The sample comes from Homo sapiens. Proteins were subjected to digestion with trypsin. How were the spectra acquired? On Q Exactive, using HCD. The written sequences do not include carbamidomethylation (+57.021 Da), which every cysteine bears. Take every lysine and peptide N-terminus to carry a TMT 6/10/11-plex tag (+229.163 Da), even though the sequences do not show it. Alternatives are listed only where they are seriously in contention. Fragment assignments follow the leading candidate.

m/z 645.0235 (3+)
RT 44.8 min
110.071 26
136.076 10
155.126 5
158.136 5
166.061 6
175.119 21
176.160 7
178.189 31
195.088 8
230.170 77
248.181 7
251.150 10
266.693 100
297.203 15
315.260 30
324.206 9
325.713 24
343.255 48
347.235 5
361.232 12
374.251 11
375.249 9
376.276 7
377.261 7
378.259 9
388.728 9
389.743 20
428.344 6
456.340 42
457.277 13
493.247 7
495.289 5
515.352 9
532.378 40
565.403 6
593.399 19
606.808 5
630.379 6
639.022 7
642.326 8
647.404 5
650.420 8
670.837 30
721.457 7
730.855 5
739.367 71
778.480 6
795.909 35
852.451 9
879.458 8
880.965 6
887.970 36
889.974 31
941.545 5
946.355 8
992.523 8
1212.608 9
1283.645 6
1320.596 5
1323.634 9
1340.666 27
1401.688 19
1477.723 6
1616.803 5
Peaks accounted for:
175.119 → y1
532.378 → y2
266.693 → y2^2+
647.404 → y3
324.206 → y3^2+
388.728 → y4^2+
992.523 → y6
1212.608 → y8
606.808 → y8^2+
1283.645 → y9
642.326 → y9^2+
1340.666 → y10
670.837 → y10^2+
1477.723 → y11
739.367 → y11^2+
493.247 → y11^3+
795.909 → y12^2+
343.255 → b1
456.340 → b2
593.399 → b3
297.203 → b3^2+
650.420 → b4
325.713 → b4^2+
721.457 → b5
361.232 → b5^2+
778.480 → b6
389.743 → b6^2+
941.545 → b7
1401.688 → b11
515.352 → y2-NH3
630.379 → y3-NH3
1323.634 → y10-NH3
730.855 → y11-NH3^2+
315.260 → a1
428.344 → a2
565.403 → a3
639.022 → parent-H2O^3+
195.088 → int. HG
251.150 → int. IH
110.071 → Imm-H
136.076 → Imm-Y
230.170 → intact tag
Sequence: IIHGAGYSEEDKR - 0.99
Modified residues: only the fixed ones
Molecular formula: C79[13C]8H139N21[15N]2O26
Share of listed intensity explained: 78%
Cleavages seen: 11 of 12
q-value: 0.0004
Protein: Guanine nucleotide-binding protein subunit alpha-11 (GNA11, P29992)
Location: 61-73
Order taken from the database: S8-E9